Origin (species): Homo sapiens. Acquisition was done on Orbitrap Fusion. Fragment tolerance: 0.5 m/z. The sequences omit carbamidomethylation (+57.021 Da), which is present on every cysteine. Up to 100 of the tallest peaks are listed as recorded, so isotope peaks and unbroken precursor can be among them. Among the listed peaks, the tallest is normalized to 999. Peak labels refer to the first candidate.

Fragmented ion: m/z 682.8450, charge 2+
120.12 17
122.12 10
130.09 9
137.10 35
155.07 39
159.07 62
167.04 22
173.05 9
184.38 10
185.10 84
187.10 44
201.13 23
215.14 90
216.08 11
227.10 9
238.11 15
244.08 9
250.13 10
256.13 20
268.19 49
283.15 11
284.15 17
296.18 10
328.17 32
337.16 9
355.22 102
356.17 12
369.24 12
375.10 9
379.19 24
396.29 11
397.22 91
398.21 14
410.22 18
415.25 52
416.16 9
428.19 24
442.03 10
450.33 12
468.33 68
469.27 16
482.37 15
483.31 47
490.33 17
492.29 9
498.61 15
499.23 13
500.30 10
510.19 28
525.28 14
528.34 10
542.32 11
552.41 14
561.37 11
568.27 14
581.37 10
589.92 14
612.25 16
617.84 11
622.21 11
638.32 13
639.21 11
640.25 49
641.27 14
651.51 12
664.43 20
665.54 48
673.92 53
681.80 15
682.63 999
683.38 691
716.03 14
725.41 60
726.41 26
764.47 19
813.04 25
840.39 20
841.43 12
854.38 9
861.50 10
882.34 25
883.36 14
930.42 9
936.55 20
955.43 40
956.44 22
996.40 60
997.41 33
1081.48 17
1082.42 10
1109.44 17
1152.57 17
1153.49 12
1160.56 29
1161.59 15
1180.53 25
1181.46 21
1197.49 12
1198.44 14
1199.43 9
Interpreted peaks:
mz,ion
185.10,y1+
238.11,y2-H2O+
244.08,b2+
256.13,y2+
369.24,y3+
410.22,b3+
483.31,y4+
525.28,b4+
561.37,y9++
589.92,y10++
612.25,y5+
622.21,b5-H2O+
640.25,b5+
641.27,b5+ 13C
673.92,parent-H2O++
725.41,y6+
726.41,y6+ 13C
840.39,y7+
841.43,y7+ 13C
882.34,b7+
883.36,b7+ 13C
955.43,y8+
956.44,y8+ 13C
996.40,b8+
997.41,b8+ 13C
1109.44,b9+
1160.56,y10-H2O+
1180.53,b10+
1181.46,b10+ 13C
Proposed peptides:
#1 WGR[Label:13C(6)15N(4)]DDIENIAR[Label:13C(6)15N(4)] 99%
Modifications: a heavy SILAC label on R3 and a heavy SILAC label on R11
Molecular formula: C45[13C]12H89N11[15N]8O19
Theoretical neutral mass: 1363.6747 Da
Precursor mass error: +0.5 ppm
Matched intensity: 20%
Cleavages seen: 10 of 10
From protein: SWI/SNF-related matrix-associated actin-dependent regulator of chromatin subfamily A member 5 (SMARCA5, O60264)
Residues: 860-870
Protein's organism: Homo sapiens